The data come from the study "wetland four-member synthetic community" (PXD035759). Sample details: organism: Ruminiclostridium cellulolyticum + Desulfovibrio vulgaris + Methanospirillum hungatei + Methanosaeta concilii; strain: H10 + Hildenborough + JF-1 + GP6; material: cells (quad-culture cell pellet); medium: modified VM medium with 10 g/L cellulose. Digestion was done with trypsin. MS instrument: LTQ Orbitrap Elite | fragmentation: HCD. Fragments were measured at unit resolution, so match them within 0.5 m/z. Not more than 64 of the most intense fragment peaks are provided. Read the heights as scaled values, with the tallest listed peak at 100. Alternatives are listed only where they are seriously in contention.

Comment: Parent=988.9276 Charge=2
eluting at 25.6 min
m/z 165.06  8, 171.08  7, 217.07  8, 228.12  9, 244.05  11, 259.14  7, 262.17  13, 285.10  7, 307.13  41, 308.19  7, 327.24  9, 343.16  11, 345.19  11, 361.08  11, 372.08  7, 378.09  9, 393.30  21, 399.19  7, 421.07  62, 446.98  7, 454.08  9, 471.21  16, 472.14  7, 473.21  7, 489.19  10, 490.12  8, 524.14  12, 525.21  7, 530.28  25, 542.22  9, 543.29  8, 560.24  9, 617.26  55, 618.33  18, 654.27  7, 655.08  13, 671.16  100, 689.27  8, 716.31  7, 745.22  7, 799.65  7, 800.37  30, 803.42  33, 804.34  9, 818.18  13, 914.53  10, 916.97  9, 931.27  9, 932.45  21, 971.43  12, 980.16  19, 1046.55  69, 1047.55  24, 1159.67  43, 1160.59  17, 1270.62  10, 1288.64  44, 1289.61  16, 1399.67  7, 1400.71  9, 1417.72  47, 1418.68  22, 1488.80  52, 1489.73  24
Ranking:
1. GSTDQAEEINESVSHMDK, 99%
Calculated monoisotopic mass: 1975.8429 Da | Precursor mass error: -1.1 ppm | Intensity explained: 63% | Protein: Methyl-accepting chemotaxis sensory transducer (Ccel_3226, B8I0W0) | Taxon: Ruminiclostridium cellulolyticum | Neutral mass: 1975.841 Da | Residues the ladder does not order: G1-S2, T3-D4, D17-K18
Peak annotations: 228.12 -> b3-H2O, 262.17 -> y2, 343.16 -> b4-H2O, 361.08 -> b4, 393.30 -> y3, 471.21 -> b5-H2O, 489.19 -> b5, 530.28 -> y4, 542.22 -> b6-H2O, 560.24 -> b6, 617.26 -> y5, 618.33 -> y5 isotope, 689.27 -> b7, 716.31 -> y6, 745.22 -> y13++, 800.37 -> b8-H2O, 803.42 -> y7, 804.34 -> y7 isotope, 914.53 -> y8-H2O or b9-NH3, 916.97 -> y16++, 932.45 -> y8, 980.16 -> precursor-H2O++, 1046.55 -> y9, 1047.55 -> y9 isotope, 1159.67 -> y10, 1160.59 -> y10 isotope, 1270.62 -> y11-H2O, 1288.64 -> y11, 1289.61 -> y11 isotope, 1399.67 -> y12-H2O, 1400.71 -> y12-NH3, 1417.72 -> y12, 1418.68 -> y12 isotope, 1488.80 -> y13, 1489.73 -> y13 isotope